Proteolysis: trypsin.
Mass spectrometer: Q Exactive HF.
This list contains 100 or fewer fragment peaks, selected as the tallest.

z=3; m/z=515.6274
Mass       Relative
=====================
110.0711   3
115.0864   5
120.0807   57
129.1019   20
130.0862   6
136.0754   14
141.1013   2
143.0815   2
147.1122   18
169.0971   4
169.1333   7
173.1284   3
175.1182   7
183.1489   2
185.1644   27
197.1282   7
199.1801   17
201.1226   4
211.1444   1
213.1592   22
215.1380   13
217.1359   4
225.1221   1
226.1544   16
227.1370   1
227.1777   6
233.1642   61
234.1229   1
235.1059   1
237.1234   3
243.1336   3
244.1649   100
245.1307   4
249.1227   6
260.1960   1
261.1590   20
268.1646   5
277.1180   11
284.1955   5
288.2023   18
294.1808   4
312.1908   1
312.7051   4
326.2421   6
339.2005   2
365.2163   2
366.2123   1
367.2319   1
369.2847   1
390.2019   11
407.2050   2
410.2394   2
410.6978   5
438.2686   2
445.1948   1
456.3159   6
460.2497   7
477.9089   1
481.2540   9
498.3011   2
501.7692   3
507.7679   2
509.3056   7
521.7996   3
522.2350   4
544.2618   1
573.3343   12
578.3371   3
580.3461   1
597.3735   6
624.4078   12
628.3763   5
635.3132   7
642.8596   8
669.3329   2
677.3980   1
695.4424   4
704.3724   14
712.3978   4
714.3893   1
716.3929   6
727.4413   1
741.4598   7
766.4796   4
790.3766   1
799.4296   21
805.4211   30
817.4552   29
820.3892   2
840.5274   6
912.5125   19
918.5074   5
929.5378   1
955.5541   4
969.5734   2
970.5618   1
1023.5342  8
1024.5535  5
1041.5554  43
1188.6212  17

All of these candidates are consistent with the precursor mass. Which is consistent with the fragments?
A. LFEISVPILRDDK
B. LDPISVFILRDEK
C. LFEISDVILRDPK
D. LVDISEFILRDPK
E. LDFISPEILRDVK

C, peptide LFEISDVILRDPK. Number of matched b and y ions: 8 for A, 2 for B, 12 for C, 6 for D and 3 for E.

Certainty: very strong
Fragment matches:
- imm. F, 120.0807
- y1-H2O, 129.1019
- y1-NH3, 130.0862
- y1, 147.1122
- y2-H2O, 226.1544
- y2-NH3, 227.1370
- a2, 233.1642
- y2, 244.1649
- b2, 261.1590
- int VIL, 326.2421
- b3, 390.2019
- int EISD, 445.1948
- int ILRD, 498.3011
- y9++, 521.7996
- y10++, 578.3371
- y5, 628.3763
- y11++, 642.8596
- y12++, 716.3929
- y6, 741.4598
- y7, 840.5274
- y8, 955.5541